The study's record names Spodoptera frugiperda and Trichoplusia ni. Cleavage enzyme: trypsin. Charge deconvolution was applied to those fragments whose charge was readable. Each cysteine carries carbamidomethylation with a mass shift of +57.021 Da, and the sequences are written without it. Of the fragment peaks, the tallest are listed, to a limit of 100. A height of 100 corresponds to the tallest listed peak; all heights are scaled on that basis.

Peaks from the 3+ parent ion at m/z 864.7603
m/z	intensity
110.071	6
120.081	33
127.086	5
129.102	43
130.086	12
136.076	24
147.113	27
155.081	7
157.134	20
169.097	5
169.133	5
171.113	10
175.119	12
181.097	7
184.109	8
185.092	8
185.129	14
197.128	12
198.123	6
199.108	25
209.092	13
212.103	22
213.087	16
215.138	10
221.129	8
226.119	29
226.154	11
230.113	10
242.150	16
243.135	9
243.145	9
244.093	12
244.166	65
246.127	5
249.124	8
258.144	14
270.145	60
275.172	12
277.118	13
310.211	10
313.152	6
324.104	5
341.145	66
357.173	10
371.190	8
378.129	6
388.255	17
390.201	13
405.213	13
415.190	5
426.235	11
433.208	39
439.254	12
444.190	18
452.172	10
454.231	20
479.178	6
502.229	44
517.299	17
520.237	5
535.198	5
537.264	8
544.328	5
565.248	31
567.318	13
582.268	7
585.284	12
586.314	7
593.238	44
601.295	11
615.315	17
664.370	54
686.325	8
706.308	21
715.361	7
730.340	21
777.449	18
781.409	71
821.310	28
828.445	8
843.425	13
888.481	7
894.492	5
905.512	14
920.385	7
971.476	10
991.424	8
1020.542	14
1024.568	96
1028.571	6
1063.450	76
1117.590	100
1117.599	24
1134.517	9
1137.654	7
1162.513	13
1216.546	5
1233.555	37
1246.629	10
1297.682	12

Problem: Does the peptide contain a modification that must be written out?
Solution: The answer is no.

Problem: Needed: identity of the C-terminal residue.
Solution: Lysine (K).

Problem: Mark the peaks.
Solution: 147.11 y1 | 275.17 y2 | 388.26 y3 | 517.30 y4 | 664.37 y5 | 777.45 y6 | 905.51 y7 | 1020.54 y8 | 1117.59 y9 | 1246.63 y10 | 243.15 b2 | 585.28 b5 | 686.33 b6 | 1063.45 b9 | 1162.51 b10 | 1233.56 b11 | 129.10 y1-18 | 130.09 y1-17 | 258.14 y2-17 | 888.48 y7-17 | 615.32 y10-17^2 | 226.12 b2-17 | 1216.55 b11-17 | 341.15 internal PDQ | 371.19 internal ELQ | 378.13 internal FDD | 390.20 internal IFE | 444.19 internal PNMT | 454.23 internal PDQI | 479.18 internal TFDD | 601.30 internal PDQIF | 730.34 internal PDQIFE | 120.08 imm. F

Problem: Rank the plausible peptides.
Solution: NKPNMTFDDVALEPDQIFELQK
Reliability: high

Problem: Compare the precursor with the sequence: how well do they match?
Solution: The m/z calculates to 864.7599, so the error is +0.5 ppm.

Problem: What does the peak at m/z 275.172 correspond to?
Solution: The ion observed at m/z 275.172 is y2. It represents the last 2 residues (QK), charge 1+.

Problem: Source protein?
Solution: PITH domain-containing protein CG6153 (LOC118273217, A0A9R0DA94, Spodoptera frugiperda), residues 105 to 126 (not unique: other genes encoding it, 1).